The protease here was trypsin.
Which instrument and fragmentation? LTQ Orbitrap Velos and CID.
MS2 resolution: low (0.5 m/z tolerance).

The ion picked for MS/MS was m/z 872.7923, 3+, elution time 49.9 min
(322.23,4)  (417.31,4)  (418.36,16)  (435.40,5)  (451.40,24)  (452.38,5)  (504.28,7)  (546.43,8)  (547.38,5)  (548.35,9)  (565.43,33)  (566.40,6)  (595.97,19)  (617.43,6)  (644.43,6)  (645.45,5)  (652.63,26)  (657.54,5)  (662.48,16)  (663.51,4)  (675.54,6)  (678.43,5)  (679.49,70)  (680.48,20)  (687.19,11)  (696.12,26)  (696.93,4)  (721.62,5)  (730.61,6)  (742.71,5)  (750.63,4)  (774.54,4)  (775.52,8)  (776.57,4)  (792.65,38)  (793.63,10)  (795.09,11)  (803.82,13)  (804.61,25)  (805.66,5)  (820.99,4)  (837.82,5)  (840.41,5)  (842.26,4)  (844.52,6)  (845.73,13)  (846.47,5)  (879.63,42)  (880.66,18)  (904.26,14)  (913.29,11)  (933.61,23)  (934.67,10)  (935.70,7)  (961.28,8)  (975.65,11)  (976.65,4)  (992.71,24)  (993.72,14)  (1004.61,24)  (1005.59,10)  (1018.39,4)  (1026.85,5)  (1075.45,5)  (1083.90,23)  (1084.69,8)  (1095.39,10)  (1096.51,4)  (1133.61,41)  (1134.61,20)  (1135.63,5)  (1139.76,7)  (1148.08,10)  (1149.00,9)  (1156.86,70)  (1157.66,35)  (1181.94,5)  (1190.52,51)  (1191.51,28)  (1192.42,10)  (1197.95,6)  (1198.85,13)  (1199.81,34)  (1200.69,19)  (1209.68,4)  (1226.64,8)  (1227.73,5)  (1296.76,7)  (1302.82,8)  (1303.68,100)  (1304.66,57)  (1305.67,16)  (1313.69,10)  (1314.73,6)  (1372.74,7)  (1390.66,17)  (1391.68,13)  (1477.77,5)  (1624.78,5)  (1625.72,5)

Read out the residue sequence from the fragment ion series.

Precursor record: m/z 872.7923 | charge 3+ | neutral mass 2615.355 Da.

y ions: C-terminus first, starting mass water plus a proton (19.018):
y1 451.40: +432.38 = K(+304.21)
y2 565.43: +114.03 = N
y3 679.49: +114.06 = N
y4 792.65: +113.16 = L/I
y5 879.63: +86.98 = S
y6 992.71: +113.08 = L/I
y7 1139.76: +147.05 = possibly F, or M(+15.99)
y8 1226.64: +86.88 = S
y9 1313.69: +87.05 = S
End of the y ladder to MH+: 1302.67 = an open gap

Starting from a proton (1.007), the b series reads from the N-terminus:
b1 418.36: +417.35 = L/I with the terminal +304.21
b2 546.43: +128.07 = Q
b3 675.54: +129.11 = E
b4 804.61: +129.07 = E
b5 933.61: +129.00 = E
b6 1004.61: +71.00 = A
b7 1133.61: +129.00 = E
b8 1190.52: +56.91 = G
b9 1303.68: +113.16 = L/I
b10 1390.66: +86.98 = S
b11 1477.77: +87.11 = S
b12 1624.78: +147.01 = possibly F, or M(+15.99)

Combined: [iTRAQ8plex]-LQEEEAEGLSS<147.01>LSLNNK[iTRAQ8plex]. These steps give only the mass of each gap. I and L are not distinguished.

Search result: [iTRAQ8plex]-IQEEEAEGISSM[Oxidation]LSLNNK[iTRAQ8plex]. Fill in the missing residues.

The gap of 147.01 is M[Oxidation], calculated 147.035.
The peptide's calculated mass is 2615.357 Da.

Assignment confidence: 99%
Explained peaks:
b1	418.36
y1	451.40
y1 M+1	452.38
b2	546.43
y2-NH3	548.35
y2	565.43
y2 M+1	566.40
b8²⁺	595.97
b9²⁺	652.63
y3-NH3	662.48
y3-NH3 M+1	663.51
b3	675.54
y3	679.49
y3 M+1	680.48
b10-H2O²⁺	687.19
b10²⁺	696.12
y11²⁺	742.71
y4-H2O	774.54
y4-NH3	775.52
y4	792.65
y4 M+1	793.63
b4	804.61
b4 M+1	805.66
y5	879.63
y5 M+1	880.66
b14-H2O²⁺	904.26
b14²⁺	913.29
b5	933.61
b5 M+1	934.67
y6-NH3	975.65
y6	992.71
y6 M+1	993.72
b6	1004.61
b6 M+1	1005.59
b17²⁺	1083.90
b7	1133.61
b7 M+1	1134.61
y7	1139.76
b8	1190.52
b8 M+1	1191.51
y8-NH3	1209.68
y8	1226.64
y8 M+1	1227.73
y9-NH3	1296.76
b9	1303.68
b9 M+1	1304.66
y9	1313.69
y9 M+1	1314.73
b10-H2O	1372.74
b10	1390.66
b10 M+1	1391.68
b11	1477.77
b12	1624.78
b12 M+1	1625.72